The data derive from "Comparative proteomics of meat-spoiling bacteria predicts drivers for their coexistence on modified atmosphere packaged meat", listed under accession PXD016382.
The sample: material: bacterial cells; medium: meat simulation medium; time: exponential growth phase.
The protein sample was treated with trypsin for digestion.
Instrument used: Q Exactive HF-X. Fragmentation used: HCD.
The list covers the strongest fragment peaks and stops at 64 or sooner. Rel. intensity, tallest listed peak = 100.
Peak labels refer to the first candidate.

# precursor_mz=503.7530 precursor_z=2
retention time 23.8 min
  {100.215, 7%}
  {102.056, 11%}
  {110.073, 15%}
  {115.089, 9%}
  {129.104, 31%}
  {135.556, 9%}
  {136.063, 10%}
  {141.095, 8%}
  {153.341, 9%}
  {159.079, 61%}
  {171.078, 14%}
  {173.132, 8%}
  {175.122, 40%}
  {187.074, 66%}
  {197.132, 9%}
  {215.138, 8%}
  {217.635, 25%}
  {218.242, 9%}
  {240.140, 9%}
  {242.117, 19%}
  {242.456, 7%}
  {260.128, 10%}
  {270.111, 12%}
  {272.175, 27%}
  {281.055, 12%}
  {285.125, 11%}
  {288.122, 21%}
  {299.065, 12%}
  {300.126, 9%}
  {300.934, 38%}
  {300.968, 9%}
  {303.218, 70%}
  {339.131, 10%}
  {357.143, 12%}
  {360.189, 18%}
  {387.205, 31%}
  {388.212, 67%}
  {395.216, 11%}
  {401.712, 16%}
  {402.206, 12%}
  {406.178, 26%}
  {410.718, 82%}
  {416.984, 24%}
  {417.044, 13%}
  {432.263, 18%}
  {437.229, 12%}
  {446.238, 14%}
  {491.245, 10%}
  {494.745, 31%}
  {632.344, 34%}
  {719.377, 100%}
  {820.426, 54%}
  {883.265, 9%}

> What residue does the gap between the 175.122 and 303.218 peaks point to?
The gap amounts to 128.096; the matching residue is lysine (K) at residue mass 128.095.

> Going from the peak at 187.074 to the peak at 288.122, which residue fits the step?
Observed difference: 101.048. Matching residue: threonine (T). Residue mass: 101.048.

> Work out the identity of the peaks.
y1 +R 175.122 | y2 +K 303.218 | y3 +E 432.263 | y5 +EA 632.344 | y6 +S 719.377 | y6^2 360.189 | y7 +T 820.426 | y7^2 410.718 | y8^2 +A 446.238 | b2 +DA 187.074 | b3 +T 288.122 | y7-18^2 401.712 | y7-17^2 402.206 | y8-18^2 437.229 | b3-18 270.111 | b4-18 357.143 | a2 159.079 | a3 260.128 | parent-18^2 494.745 | imm E 102.056

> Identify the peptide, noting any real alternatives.
DATSEAEKR
Confidence in the match: 99%

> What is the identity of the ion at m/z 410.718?
The ion y7^2 accounts for m/z 410.718: the last 7 residues (TSEAEKR), charge 2+.

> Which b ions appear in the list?
b2 and b3.

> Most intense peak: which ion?
Ion y6 is the peak at m/z 719.377: the last 6 residues (SEAEKR), charge 1+.

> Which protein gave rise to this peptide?
Ribonuclease Y (rny, A0AB35FX95, Leuconostoc gelidum), residues 179 to 187; number of other genes with the same peptide: 1.